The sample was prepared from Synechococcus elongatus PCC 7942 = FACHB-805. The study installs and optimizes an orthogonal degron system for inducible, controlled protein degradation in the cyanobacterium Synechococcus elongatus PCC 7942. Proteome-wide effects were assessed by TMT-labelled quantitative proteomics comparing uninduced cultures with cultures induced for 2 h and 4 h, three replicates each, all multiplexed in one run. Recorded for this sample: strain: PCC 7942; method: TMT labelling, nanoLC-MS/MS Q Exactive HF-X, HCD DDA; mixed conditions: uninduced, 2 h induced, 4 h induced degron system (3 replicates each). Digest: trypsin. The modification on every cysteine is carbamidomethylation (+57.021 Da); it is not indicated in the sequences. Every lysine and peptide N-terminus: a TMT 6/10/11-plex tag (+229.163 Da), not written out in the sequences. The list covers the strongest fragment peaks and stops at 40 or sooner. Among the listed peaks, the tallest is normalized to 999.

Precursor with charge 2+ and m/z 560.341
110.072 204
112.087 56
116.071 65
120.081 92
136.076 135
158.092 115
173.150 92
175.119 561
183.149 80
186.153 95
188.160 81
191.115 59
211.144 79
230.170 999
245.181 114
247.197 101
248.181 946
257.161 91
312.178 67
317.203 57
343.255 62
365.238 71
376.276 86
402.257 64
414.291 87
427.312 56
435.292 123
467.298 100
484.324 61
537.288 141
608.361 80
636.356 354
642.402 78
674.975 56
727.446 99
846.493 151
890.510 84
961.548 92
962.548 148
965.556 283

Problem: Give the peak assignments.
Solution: 112.087 = immonium R-NH3; 136.076 = immonium Y; 158.092 = y1-NH3; 175.119 = y1; 230.170 = intact tag; 257.161 = y2-NH3; 365.238 = a1; 467.298 = y4-NH3; 484.324 = y4; 537.288 = b3; 608.361 = a4; 636.356 = b4; 727.446 = y7; 846.493 = b6

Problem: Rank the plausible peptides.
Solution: YGSVPIVR (very high)